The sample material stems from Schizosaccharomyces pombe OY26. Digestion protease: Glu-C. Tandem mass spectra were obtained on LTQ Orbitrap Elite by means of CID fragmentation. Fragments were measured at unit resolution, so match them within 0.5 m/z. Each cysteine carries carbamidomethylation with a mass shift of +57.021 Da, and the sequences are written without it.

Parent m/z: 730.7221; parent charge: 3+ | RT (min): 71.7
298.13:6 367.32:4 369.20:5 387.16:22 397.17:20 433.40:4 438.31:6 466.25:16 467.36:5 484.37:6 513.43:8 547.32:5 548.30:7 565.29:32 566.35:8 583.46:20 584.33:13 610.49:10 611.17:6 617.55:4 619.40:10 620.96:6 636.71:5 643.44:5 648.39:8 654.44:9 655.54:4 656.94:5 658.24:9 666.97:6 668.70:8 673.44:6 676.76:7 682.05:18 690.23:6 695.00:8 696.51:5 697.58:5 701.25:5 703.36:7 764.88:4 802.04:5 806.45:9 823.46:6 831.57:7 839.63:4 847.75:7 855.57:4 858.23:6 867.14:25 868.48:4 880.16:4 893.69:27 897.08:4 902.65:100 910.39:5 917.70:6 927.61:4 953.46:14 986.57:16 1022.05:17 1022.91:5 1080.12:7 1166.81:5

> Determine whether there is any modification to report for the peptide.
No reportable modification.

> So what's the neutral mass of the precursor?
Multiplying (m/z − 1.00728) by 3 gives a neutral mass of 2189.144 Da.

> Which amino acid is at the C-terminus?
That is glutamate (E).

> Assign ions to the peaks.
387.16 -> y4; 643.44 -> y8; 513.43 -> b5; 619.40 -> b15++; 703.36 -> b17++ +PA; 831.57 -> b21++; 867.14 -> b22++ +A; 902.65 -> b23++ +A; 986.57 -> b25++ +PA; 1022.05 -> b26++ +A; 369.20 -> y4-H2O; 893.69 -> b23-H2O++; 397.17 -> b4-NH3 or b9-H2O++; 610.49 -> b6 or b15-H2O++; 953.46 -> y12 or b11

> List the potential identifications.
{"KLATVPSGGAAAAAAPAAAGGAAPAAE": "99%"}

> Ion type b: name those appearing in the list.
b5, b15, b17, b21, b22, b23, b25 and b26.

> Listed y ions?
y4 and y8.

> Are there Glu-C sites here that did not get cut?
Missed sites: 0.

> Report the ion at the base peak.
The peak at m/z 902.65 is b23++: the first 23 residues (KLATVPSGGAAAAAAPAAAGGAA), charge 2+.